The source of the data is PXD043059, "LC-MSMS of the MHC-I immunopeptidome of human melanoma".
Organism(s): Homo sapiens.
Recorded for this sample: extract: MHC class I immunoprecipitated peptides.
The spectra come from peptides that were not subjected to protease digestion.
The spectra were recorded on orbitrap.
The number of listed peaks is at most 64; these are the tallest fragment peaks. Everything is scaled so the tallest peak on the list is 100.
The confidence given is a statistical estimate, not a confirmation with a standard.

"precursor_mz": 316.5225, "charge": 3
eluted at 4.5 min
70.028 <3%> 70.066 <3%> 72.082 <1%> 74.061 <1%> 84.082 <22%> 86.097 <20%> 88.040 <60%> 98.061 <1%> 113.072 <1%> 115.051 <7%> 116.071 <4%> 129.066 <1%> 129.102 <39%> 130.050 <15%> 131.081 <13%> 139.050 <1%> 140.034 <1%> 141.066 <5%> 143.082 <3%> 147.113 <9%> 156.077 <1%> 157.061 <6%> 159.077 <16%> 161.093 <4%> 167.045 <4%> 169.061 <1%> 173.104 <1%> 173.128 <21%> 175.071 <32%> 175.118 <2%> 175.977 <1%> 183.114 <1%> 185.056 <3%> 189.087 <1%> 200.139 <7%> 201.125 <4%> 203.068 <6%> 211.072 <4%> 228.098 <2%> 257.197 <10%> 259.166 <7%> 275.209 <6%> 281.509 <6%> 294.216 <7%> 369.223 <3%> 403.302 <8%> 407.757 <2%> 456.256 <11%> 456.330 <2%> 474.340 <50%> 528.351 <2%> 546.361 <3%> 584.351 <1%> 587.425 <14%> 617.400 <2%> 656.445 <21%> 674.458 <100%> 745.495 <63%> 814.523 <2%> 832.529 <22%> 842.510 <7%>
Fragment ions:
mz,ion
74.061,y1^2
84.082,imm K-NH3
86.097,imm L/I
88.040,a1
129.102,y1-H2O
131.081,internal SA-CO
141.066,internal SA-H2O
147.113,y1
159.077,internal SA
173.128,internal SL-CO
175.071,a2
183.114,internal SL-H2O
185.056,b2-H2O
200.139,internal AK
201.125,internal SL
203.068,b2
257.197,y2-H2O
275.209,y2
294.216,y5^2
403.302,y3
407.757,y8-H2O^2
456.330,y4-H2O
474.340,y4
587.425,y5
656.445,y6-H2O
674.458,y6
745.495,y7
814.523,y8-H2O
832.529,y8
Rank 1: DSASLAKKK - very high, 99%
Precursor mass error: +1.0 ppm; Explained intensity: 83%; Backbone bonds with an ion: 8 of 8; Protein's organism: Homo sapiens; Observed mass: 946.546 Da; Order not fixed by the main ion series: none